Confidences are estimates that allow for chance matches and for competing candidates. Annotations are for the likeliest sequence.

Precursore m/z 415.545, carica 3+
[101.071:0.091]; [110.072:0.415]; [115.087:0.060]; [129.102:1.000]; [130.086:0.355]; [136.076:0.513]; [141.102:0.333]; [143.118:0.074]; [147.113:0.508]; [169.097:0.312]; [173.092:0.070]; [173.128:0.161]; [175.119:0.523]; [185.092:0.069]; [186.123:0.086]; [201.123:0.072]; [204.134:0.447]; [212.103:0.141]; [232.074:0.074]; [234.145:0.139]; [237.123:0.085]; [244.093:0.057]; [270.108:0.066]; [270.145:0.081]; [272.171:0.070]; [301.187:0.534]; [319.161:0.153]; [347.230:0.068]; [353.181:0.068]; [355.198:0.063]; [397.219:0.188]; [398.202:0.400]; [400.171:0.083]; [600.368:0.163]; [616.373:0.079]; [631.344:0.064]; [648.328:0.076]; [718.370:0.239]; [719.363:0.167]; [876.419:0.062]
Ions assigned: 147.113: y1 +K, 234.145: y2 +S, 347.230: y3 +L, 876.419: y7, 129.102: y1-H2O, 130.086: y1-NH3, 270.145: internal PAT, 110.072: imm(H), 136.076: imm(Y)
Rank 1: VPATYNHDLSK
Probability: 90%
Modified residues: none
Formula: C55H85N15O18
Monoisotopic mass: 1243.6197 Da
Intensity explained: 38%
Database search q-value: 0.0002
Protein: Large ribosomal subunit protein uL10m (mrpl11, Q7RZ62)
Protein's organism: Neurospora crassa
Observed mass: 1243.613 Da

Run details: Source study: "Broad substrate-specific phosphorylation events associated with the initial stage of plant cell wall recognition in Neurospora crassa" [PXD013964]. Taxon: Neurospora crassa. Digestion was done with trypsin. MS/MS acquired on Q Exactive.